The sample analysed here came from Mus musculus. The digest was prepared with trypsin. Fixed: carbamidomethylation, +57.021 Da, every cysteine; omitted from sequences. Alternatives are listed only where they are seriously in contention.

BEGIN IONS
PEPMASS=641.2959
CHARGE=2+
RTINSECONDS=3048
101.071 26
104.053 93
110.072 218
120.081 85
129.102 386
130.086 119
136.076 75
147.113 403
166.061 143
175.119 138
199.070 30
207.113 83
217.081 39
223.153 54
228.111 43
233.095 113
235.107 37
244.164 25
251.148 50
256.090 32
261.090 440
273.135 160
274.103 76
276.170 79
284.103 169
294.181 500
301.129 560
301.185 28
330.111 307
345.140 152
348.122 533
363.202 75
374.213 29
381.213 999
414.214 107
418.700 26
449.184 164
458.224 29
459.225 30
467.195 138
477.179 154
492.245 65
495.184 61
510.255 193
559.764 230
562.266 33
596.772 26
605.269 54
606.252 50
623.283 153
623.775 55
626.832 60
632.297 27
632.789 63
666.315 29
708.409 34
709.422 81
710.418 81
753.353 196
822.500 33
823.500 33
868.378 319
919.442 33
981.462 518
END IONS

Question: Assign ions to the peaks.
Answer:
175.119 → y1+ +R
374.213 → y3+ +QA
666.315 → y5+ +YE
753.353 → y6+ +S
868.378 → y7+ +D
981.462 → y8+ +L
559.764 → y9++ +H
301.129 → b2+ +YH
414.214 → b3+ +L
273.135 → a2+
632.297 → precursor-H2O++
632.789 → precursor-NH3++
101.071 → imm Q
110.072 → imm H
136.076 → imm Y

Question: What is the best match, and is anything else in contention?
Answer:
  YHLDSYEQAR - 99%

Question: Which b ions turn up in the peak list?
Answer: b2 and b3.

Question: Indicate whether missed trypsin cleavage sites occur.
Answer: It has none.

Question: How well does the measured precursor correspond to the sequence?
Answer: The deviation from the calculated m/z of 641.2966 is -1.0 ppm.